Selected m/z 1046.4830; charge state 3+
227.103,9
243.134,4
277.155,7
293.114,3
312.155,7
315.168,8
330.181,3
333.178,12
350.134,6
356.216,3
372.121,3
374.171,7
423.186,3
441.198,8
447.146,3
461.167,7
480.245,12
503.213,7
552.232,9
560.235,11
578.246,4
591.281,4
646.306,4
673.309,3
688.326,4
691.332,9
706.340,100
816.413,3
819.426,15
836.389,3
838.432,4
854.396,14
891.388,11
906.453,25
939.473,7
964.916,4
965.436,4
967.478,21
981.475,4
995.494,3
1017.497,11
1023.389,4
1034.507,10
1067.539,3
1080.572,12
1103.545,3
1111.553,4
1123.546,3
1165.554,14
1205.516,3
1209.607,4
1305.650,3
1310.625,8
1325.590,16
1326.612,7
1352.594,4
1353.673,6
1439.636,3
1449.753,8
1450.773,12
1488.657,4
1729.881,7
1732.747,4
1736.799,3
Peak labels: y3 +EGK = 333.178, y4 +F = 480.245, y6 +PE = 706.340, y7 +L = 819.426, y8 +S = 906.453, y9 +Q = 1034.507, y10 +M = 1165.554, y11 +C[Carbamidomethyl] = 1325.590, y12 +Y = 1488.657, y16²⁺ = 964.916, b3 +EGY = 350.134, b5 +EV = 578.246, b6 +L = 691.332, b7 +Y = 854.396, b8 +L = 967.478, b9 +I = 1080.572, b10 +E = 1209.607, y3-H2O = 315.168, y5-H2O = 591.281, y6-H2O = 688.326, y9-NH3 = 1017.497, b4-H2O = 461.167, b5-H2O = 560.235, b7-H2O = 836.389, int EP = 227.103, int IE = 243.134, int LY = 277.155, int YE = 293.114, int PVD = 312.155, int LIE = 356.216, int PEF = 374.171, int EPVD = 441.198, int PEFE = 503.213
Ranked matches:
* EGYEVLYLIEPVDEYC[Carbamidomethyl]MQSLPEFEGK | very strong
Share of listed intensity explained: 72% | Bonds covered: 16 of 25 | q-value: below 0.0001 | Source protein: Histidine kinase/HSP90-like ATPase domain-containing protein (NEMVEDRAFT_v1g181671, A7RT97) | Protein positions: 577-602 | Residues the ladder does not order: E1-Y3, E4-V5, P11-E14, P21-E22, E24-K26

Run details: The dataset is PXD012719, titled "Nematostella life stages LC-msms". Sample origin: Nematostella vectensis. Enzyme used for proteolysis: trypsin. The instrument was Q Exactive, and the fragmentation method was HCD.